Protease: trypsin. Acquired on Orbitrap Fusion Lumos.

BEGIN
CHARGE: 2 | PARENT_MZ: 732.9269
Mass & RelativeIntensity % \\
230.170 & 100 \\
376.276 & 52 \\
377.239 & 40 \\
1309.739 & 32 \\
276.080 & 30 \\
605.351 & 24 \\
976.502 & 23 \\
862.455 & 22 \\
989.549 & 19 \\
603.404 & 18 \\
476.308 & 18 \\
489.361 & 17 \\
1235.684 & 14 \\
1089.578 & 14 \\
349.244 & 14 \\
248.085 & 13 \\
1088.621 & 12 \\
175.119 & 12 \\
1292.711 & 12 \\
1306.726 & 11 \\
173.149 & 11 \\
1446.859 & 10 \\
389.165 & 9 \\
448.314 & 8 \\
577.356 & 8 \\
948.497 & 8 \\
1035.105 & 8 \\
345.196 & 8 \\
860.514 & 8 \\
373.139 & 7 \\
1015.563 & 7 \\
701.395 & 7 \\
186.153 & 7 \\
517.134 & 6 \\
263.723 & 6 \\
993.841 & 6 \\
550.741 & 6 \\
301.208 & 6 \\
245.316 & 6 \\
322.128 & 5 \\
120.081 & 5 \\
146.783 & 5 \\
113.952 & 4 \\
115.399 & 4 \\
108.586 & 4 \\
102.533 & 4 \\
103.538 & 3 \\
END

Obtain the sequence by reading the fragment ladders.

Precursor (2+) at m/z 732.9269: neutral mass 1463.839 Da.

y-ion ladder, read starting at the C-terminus, from H2O plus a proton (19.018):
y1 376.276: +357.258 = K(+229.16)
y2 489.361: +113.085 = L/I
y3 603.404: +114.043 = N
y5 860.514: +257.110 = a gap that fits A + W, or E + Q (order open)
y6 989.549: +129.035 = E
y7 1088.621: +99.072 = V
From the last y ion up to MH+: 376.23 = F with the terminal +229.16

b ladder, starting at 1.007 for a proton, read from the N-terminus:
b1 377.239: +376.232 = F with the terminal +229.16
b2 476.308: +99.069 = V
b3 605.351: +129.043 = E
b5 862.455: +257.104 = a gap that fits A + W, or E + Q (order open)
b6 976.502: +114.047 = N
b7 1089.578: +113.076 = L/I
From the last b ion to the whole peptide (MH+ - H2O): 357.26 = K(+229.16)

Sequence with mass gaps: (tmt)-FVE<gap 257.104>NLK(tmt). Leu and Ile weigh the same, so both are written L.

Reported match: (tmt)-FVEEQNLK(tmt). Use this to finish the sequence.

257.104 Da is EQ, whose residues add up to 257.101.
Calculated mass 1463.839 Da; observed 1463.839 Da.

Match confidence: 0.99
Interpreted peaks:
- 120.08: immonium F
- 230.17: intact tag
- 349.24: a1
- 376.28: y1
- 377.24: b1
- 448.31: a2
- 476.31: b2
- 489.36: y2
- 577.36: a3
- 603.40: y3
- 605.35: b3
- 860.51: y5
- 862.46: b5
- 948.50: a6
- 976.50: b6
- 989.55: y6
- 1088.62: y7
- 1089.58: b7